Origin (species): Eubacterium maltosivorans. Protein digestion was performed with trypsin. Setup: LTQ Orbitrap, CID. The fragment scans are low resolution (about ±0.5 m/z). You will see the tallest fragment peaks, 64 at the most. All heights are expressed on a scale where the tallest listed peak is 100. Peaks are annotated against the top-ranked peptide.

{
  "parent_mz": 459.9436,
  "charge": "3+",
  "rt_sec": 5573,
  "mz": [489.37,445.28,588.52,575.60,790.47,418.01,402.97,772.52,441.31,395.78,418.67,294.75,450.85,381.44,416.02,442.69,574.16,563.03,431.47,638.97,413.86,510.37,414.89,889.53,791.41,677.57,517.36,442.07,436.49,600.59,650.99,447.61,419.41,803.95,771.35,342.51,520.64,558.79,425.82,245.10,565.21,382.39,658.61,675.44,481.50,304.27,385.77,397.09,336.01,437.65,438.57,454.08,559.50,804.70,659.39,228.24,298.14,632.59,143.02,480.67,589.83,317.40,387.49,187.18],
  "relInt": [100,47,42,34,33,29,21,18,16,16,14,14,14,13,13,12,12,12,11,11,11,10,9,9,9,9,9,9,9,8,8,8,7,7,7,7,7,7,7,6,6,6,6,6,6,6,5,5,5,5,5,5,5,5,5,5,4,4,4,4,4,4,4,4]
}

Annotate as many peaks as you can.
294.75 [y5^2+] | 304.27 [y2] | 395.78 [b7^2+] | 418.01 [y3] | 436.49 [b8-H2O^2+] | 445.28 [b8^2+] | 489.37 [y4] | 588.52 [y5] | 677.57 [b6] | 772.52 [b7-H2O] | 790.47 [b7] | 791.41 [b7 M+1] | 889.53 [b8]

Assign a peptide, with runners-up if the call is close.
ILHLVTLVANER (99%)

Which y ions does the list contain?
y2, y3, y4 and y5.

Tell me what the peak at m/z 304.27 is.
mz=304.27; ion=y2; description=the last 2 residues (ER), charge 1+

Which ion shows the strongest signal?
The peak at m/z 489.37 is y4: the last 4 residues (ANER), charge 1+.

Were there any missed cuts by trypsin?
Count: 0.